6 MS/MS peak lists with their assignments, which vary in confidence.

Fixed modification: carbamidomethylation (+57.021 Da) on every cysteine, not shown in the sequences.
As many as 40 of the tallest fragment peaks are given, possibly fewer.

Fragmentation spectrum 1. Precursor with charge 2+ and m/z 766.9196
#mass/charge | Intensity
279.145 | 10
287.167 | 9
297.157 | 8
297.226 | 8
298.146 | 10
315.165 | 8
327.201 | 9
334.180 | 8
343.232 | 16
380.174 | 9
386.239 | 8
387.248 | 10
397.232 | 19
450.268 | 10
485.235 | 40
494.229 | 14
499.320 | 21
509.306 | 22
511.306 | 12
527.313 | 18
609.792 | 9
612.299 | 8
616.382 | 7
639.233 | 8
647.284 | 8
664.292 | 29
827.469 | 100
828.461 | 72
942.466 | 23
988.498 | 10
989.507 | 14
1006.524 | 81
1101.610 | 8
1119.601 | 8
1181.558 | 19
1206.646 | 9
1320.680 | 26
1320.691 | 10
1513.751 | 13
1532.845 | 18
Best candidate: no peptide assigned

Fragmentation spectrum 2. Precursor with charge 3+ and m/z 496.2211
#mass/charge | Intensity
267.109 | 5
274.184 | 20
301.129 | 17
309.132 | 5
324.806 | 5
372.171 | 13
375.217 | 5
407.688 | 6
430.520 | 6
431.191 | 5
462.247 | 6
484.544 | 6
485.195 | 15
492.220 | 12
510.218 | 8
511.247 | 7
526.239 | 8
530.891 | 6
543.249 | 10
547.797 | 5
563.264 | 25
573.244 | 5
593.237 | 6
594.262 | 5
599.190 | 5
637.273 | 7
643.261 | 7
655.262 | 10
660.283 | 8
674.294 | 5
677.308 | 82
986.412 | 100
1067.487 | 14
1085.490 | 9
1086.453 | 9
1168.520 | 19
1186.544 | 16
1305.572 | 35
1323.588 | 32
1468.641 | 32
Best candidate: CTRYIDCDLNR selected as M+1 30%
Fragment assignments:
485.195 → b7++
526.239 → y8-NH3++
660.283 → y5-NH3
677.308 → y5

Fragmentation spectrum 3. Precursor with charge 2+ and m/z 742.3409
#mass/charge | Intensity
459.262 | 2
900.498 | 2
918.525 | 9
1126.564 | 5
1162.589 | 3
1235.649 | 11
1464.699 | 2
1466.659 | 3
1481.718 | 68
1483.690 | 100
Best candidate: no reliable match

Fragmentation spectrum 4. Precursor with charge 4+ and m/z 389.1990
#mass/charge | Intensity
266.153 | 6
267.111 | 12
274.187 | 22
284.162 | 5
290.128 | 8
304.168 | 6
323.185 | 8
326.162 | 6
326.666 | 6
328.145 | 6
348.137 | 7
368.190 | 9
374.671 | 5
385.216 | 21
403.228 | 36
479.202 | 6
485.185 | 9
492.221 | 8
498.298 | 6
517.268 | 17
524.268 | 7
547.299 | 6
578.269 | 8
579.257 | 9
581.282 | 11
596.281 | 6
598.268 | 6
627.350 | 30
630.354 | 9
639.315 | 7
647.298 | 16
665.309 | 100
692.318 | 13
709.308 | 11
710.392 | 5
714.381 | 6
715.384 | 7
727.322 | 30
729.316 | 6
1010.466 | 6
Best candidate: no reliable match

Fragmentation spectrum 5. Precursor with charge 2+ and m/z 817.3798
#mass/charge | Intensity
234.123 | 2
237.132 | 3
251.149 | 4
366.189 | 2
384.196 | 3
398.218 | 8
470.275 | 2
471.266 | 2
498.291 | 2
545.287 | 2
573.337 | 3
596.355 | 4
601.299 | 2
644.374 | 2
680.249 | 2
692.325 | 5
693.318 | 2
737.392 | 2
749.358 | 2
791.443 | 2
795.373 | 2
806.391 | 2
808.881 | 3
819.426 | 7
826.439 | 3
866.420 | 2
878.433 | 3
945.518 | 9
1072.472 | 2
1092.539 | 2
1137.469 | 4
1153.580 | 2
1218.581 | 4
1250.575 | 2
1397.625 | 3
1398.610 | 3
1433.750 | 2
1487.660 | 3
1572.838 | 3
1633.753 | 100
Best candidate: HVFIVDDFESFEK with a sodium ion in place of a proton (+21.982 Da); the site is not settled 40%
Fragment assignments:
237.132 → b2
366.189 → b3-H2O
384.196 → b3
596.355 → b5
808.881 → parent-NH3++
1137.469 → y9
1250.575 → y10
1397.625 → y11
1487.660 → b12
1633.753 → parent

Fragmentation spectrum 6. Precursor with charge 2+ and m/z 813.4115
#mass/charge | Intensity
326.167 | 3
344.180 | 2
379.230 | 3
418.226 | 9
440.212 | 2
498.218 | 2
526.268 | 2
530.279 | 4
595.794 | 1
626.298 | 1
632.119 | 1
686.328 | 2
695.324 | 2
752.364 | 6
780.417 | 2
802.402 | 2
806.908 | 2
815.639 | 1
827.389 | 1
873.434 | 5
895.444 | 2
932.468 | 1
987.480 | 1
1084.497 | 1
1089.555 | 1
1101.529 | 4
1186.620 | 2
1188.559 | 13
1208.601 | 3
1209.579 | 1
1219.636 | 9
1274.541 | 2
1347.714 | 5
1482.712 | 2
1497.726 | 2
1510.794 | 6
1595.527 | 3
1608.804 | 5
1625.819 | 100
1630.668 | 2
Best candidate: DYKPQVGVIADPSSK with a sodium ion in place of a proton (+21.982 Da); the site is not settled 40%
Fragment assignments:
418.226 → y4
595.794 → b11-H2O++
895.444 → y9
1208.601 → b11
1219.636 → y12
1347.714 → y13
1510.794 → y14
1625.819 → parent

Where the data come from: In terms of species, the sample is from Homo sapiens. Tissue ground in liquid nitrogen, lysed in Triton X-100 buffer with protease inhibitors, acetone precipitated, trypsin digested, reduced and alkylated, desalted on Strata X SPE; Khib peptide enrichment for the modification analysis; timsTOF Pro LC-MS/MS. The protein sample was treated with trypsin for digestion. Instrument: timsTOF Pro. Peaks come from MaxQuant's processed lists, in which most multiply charged fragments are given as 1+.